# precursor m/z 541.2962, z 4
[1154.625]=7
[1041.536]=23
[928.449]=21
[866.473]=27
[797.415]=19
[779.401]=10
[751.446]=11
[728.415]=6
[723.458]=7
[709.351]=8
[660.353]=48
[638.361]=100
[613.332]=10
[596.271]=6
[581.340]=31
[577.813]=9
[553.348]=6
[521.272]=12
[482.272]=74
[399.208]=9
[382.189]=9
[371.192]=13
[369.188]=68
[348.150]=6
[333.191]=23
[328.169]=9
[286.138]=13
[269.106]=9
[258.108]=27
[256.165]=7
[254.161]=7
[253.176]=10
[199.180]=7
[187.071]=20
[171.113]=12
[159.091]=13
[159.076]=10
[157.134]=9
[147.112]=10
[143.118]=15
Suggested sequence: RPDIVGLDAAILMHPMVWK
Conf.: 0.99
Other possibilities: -
PTMs: none; Intensity explained: 91%; Backbone bonds with an ion: 15 of 18; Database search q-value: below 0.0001; Source protein: Glycine--tRNA ligase (glyQS, Q6MNT9); Species: Bdellovibrio bacteriovorus; Observed mass: 2161.156 Da; Order not fixed by the main ion series: R1-P2, P15-V17
Ions assigned:
[1154.625]=7 (y9)
[1041.536]=23 (y8)
[928.449]=21 (y7)
[866.473]=27 (b8)
[797.415]=19 (y6)
[779.401]=10 (?)
[751.446]=11 (b7)
[728.415]=6 (?)
[723.458]=7 (?)
[709.351]=8 (?)
[660.353]=48 (y5)
[638.361]=100 (b6)
[613.332]=10 (y10++)
[596.271]=6 (?)
[581.340]=31 (b5)
[577.813]=9 (y9++)
[553.348]=6 (a5)
[521.272]=12 (y8++)
[482.272]=74 (b4)
[399.208]=9 (y6++)
[382.189]=9 (int. LMH)
[371.192]=13 (int. LDAA)
[369.188]=68 (b3)
[348.150]=6 (?)
[333.191]=23 (y2)
[328.169]=9 (int. PMV)
[286.138]=13 (int. GLD)
[269.106]=9 (int. MH)
[258.108]=27 (int. DAA)
[256.165]=7 (int. AAI)
[254.161]=7 (b2)
[253.176]=10 (?)
[199.180]=7 (?)
[187.071]=20 (int. DA)
[171.113]=12 (int. GL)
[159.091]=13 (immonium W)
[159.076]=10 (int. DA-CO)
[157.134]=9 (?)
[147.112]=10 (y1)
[143.118]=15 (int. GL-CO)

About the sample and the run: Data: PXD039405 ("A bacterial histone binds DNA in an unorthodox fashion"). Proteins were subjected to digestion with trypsin. MS2 fragmentation method: HCD.